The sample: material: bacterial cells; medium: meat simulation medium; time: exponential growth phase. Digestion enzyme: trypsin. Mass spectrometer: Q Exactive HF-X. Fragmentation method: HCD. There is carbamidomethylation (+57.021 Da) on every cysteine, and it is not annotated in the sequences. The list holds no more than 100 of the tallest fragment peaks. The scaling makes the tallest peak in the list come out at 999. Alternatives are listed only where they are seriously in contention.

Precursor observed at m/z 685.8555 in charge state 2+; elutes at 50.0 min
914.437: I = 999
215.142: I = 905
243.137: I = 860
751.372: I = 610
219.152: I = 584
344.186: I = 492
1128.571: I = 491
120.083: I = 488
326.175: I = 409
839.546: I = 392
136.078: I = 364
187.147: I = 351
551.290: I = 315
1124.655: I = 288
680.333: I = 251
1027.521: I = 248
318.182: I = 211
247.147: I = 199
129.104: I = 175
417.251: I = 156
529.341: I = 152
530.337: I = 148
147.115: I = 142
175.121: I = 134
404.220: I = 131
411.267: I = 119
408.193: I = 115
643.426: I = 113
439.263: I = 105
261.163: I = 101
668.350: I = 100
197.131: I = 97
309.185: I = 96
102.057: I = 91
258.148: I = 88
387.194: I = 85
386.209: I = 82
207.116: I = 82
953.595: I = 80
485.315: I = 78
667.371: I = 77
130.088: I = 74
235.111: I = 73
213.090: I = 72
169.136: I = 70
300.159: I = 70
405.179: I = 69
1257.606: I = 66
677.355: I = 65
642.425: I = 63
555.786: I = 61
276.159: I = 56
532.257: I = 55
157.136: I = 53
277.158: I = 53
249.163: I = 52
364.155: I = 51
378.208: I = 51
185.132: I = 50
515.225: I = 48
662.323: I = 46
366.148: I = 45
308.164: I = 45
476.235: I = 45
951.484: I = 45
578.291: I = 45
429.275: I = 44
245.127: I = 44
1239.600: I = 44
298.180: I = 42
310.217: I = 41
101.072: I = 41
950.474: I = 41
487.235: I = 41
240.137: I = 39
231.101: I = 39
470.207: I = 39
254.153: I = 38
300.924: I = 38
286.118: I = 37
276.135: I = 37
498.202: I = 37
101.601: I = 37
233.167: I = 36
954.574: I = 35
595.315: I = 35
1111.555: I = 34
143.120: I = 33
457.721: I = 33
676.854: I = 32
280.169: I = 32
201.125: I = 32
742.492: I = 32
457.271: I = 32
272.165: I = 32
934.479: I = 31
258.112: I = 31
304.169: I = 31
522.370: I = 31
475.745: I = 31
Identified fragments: 147.115: y1, 276.159: y2, 404.220: y3, 551.290: y4, 680.333: y5, 751.372: y6, 914.437: y7, 457.721: y7²⁺, 1027.521: y8, 1128.571: y9, 1257.606: y10, 243.137: b2, 344.186: b3, 457.271: b4, 129.104: y1-H2O, 130.088: y1-NH3, 258.148: y2-H2O, 386.209: y3-H2O, 387.194: y3-NH3, 662.323: y5-H2O, 555.786: y9-H2O²⁺, 1239.600: y10-H2O, 326.175: b3-H2O, 439.263: b4-H2O, 215.142: a2, 429.275: a4, 676.854: precursor-H2O²⁺, 207.116: internal-YA-CO, 213.090: internal-ET-H2O, 231.101: internal-ET, 235.111: internal-YA, 249.163: internal-LY-CO, 258.112: internal-QE, 277.158: internal-LY, 364.155: internal-YAE, 378.208: internal-TLY, 405.179: internal-EFQ, 101.072: immonium Q, 102.057: immonium E, 120.083: immonium F, 136.078: immonium Y
First choice: LETLYAEFQEK - confident, 99%
Monoisotopic mass: 1369.6765 Da; Share of listed intensity explained: 62%; Cleavages seen: 10 of 10; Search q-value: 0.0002; Observed mass: 1369.696 Da; Order not shown by the fragments: none
Probably co-isolated: FVGNNPVLLVGNK, 2+, precursor 685.90. Ions: 247.147: b2, 304.169: b3, 318.182: y3, 417.251: y4, 530.337: y5, 532.257: b5, 643.426: y6, 742.492: y7, 839.546: y8, 953.595: y9, 1124.655: y11